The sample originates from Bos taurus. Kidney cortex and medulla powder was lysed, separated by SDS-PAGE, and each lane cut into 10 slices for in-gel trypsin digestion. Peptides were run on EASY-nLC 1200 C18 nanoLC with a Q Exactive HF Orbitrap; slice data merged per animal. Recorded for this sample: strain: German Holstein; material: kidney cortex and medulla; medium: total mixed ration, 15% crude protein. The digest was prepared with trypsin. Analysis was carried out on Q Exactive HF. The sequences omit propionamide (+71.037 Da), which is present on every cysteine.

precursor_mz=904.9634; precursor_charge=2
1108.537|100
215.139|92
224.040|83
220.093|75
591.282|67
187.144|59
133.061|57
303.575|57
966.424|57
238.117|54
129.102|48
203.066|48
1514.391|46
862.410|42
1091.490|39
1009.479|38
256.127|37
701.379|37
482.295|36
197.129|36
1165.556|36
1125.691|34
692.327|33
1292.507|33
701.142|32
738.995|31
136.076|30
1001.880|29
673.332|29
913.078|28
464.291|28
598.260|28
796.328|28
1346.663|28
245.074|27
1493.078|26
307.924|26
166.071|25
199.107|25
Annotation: 133.061 y1, 136.076 imm(Y), 203.066 y2-NH3, 220.093 y2, 238.117 int(GPT-H2O), 256.127 int(GPT), 673.332 b6-H2O, 701.379 y7, 862.410 b8, 1009.479 b9, 1108.537 b10, 1165.556 b11, 1346.663 b13-NH3
Proposed sequence: VKGYENGNFVGPTIISN
Probability correct: 0.90
Error: +1.0 ppm; Intensity explained: 37%; Backbone bonds with an ion: 6 of 16; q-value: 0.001; Protein match: Methylmalonate-semialdehyde/malonate-semialdehyde dehydrogenase [acylating], mitochondrial (ALDH6A1, Q07536); Protein positions: 392-408; Species: Bos taurus; Cleavage: one end was not made by the enzyme; Order taken from the database: V1-N8, P12-I15